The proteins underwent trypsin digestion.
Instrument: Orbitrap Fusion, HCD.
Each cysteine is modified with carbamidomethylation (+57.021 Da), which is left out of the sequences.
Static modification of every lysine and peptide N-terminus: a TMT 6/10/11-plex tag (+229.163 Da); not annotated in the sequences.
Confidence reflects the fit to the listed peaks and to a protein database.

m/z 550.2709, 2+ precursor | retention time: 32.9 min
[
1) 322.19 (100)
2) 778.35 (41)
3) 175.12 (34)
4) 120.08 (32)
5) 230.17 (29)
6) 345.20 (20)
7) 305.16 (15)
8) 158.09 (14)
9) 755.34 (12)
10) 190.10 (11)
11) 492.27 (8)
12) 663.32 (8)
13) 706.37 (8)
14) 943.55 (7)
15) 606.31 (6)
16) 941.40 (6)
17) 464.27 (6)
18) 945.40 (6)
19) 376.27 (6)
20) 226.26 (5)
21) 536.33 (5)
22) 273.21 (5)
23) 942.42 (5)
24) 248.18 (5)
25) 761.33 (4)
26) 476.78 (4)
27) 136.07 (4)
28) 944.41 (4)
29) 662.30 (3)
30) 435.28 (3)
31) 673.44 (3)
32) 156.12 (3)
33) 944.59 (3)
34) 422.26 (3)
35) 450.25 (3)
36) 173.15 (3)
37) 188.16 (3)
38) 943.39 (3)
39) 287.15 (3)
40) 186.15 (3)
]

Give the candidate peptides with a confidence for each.
#1 DFNGDFR (very strong, 99%)

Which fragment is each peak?
| m/z | ion |
|---|---|
| 322.19 | y2 |
| 778.35 | b5 |
| 175.12 | y1 |
| 120.08 | imm. F |
| 230.17 | cleaved tag |
| 345.20 | b1 |
| 305.16 | y2-NH3 |
| 158.09 | y1-NH3 |
| 755.34 | y6 |
| 492.27 | b2 |
| 663.32 | b4 |
| 606.31 | b3 |
| 464.27 | a2 |
| 761.33 | b5-NH3 |

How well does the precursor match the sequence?
Referenced to the computed m/z of 550.2721, the error is -2.2 ppm.